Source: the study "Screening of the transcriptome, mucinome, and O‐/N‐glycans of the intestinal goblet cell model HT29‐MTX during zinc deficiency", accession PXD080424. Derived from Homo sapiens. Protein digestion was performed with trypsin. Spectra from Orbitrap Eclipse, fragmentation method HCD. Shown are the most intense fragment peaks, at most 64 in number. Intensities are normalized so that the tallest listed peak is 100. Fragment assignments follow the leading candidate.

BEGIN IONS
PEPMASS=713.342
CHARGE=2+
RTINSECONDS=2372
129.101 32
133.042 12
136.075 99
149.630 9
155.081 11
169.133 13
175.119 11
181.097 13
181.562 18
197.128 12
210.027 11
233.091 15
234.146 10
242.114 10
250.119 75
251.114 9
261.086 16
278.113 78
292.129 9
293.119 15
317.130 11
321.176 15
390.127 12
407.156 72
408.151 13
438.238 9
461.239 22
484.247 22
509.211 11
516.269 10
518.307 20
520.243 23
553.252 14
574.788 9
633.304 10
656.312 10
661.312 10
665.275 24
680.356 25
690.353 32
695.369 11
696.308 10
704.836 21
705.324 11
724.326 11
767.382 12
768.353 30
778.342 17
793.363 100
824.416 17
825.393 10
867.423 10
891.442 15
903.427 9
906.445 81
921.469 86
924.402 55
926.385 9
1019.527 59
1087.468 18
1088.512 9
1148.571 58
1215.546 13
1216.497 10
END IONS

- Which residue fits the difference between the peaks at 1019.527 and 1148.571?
  gap=129.044; residue=glutamate (E); residue mass=129.043

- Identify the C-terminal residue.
  K (lysine).

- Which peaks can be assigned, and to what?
  y(4) 518.31
y(6) +GD 690.35
y(8) +LC 906.45
y(9) +L 1019.53
y(10) +E 1148.57
y(10)²⁺ 574.79
y(11)²⁺ +Y 656.31
b(2) +NY 278.11
b(3) +E 407.16
b(4) +L 520.24
b(7) +LCG 793.36
y(1)-H2O 129.10
b(2)-NH3 261.09
b(3)-NH3 390.13
a(2) 250.12
precursor-NH3²⁺ 704.84
immonium Y 136.08

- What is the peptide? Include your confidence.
    NYELLCGDNTRK, 99%

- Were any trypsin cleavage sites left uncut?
  1, on the C-terminal side of R11.

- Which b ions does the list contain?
  b2, b3, b4 and b7.

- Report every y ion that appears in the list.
  y4, y6, y8, y9, y10 and y11.